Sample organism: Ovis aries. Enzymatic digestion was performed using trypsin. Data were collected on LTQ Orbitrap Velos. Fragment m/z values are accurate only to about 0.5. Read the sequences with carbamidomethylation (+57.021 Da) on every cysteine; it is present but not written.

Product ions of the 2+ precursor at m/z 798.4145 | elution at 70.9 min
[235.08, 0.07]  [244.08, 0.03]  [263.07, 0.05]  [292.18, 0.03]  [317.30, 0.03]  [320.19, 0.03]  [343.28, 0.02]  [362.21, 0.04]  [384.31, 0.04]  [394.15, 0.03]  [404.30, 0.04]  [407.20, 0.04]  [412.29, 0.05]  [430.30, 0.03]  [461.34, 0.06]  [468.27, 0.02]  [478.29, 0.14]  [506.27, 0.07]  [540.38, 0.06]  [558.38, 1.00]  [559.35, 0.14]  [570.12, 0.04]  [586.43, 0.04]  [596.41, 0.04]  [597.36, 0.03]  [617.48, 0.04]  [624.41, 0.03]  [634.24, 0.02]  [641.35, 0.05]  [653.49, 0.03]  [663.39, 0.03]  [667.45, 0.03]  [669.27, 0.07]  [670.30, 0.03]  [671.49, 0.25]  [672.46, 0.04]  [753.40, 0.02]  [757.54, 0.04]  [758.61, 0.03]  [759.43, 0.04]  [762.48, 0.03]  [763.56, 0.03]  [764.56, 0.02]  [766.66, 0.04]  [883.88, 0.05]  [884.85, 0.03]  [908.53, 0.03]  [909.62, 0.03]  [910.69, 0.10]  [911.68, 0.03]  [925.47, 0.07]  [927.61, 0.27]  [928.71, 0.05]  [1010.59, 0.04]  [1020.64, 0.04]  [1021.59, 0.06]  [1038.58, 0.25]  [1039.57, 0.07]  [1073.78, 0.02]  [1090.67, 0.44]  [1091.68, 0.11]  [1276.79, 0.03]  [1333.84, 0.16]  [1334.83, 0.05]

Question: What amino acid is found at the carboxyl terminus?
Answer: K, that is, lysine.

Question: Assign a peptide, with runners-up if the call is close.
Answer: YVGWYQQLPGSGLK
Match probability: 0.99

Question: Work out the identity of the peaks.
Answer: a3 (292.18) | y3 (317.30) | b3 (320.19) | y4 (404.30) | y5 (461.34) | a4 (478.29) | b4 (506.27) | y6-H2O (540.38) | y6 (558.38) | y6 isotope (559.35) | a5 (641.35) | y7-H2O (653.49) | y12 2+ (667.45) | b5 (669.27) | b5 isotope (670.30) | y7 (671.49) | y7 isotope (672.46) | b7-NH3 (908.53) | y9-NH3 (910.69) | y9-NH3 isotope (911.68) | b7 (925.47) | y9 (927.61) | y9 isotope (928.71) | a8 (1010.59) | b8-H2O (1020.64) | b8-NH3 (1021.59) | b8 (1038.58) | b8 isotope (1039.57) | y10 (1090.67) | y10 isotope (1091.68) | y11 (1276.79) | y12 (1333.84) | y12 isotope (1334.83)

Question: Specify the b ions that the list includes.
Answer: b3, b4, b5, b7 and b8.

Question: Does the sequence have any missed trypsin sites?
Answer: The peptide contains none.

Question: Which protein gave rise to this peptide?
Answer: Ig-like domain-containing protein (JEQ12_007500, A0A835ZZR0), residues 53 to 66; the same sequence is also encoded elsewhere (other genes: 2).

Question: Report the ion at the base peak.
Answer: That's y6 at m/z 558.38, in other words the last 6 residues (PGSGLK), charge 1+.